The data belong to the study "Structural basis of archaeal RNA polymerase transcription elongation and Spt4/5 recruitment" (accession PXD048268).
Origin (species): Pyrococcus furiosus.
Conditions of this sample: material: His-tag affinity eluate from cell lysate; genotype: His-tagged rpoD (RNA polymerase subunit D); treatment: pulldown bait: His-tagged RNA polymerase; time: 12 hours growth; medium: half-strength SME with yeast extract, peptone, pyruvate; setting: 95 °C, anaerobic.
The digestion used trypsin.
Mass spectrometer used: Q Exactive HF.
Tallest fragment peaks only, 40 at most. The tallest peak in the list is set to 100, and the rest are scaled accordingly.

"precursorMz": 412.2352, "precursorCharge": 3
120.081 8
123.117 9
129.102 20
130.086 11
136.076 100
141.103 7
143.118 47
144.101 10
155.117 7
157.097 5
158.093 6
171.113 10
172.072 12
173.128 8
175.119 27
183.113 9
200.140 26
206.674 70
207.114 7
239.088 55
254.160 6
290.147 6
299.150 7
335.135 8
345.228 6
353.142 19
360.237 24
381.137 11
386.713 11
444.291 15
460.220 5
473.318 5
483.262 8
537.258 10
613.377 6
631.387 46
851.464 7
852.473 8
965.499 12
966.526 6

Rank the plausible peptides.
{"VGINGYGTIGKR": "99%"}

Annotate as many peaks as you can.
136.08 is imm. Y; 631.39 is y6; 175.12 is y1; 360.24 is y3; 129.10 is a2; 483.26 is y9²⁺; 335.14 is int(NGY); 851.46 is y8; 613.38 is y6-H2O; 158.09 is y1-NH3; 473.32 is y4; 157.10 is b2

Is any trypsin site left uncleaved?
Yes: after K11 (1 in all).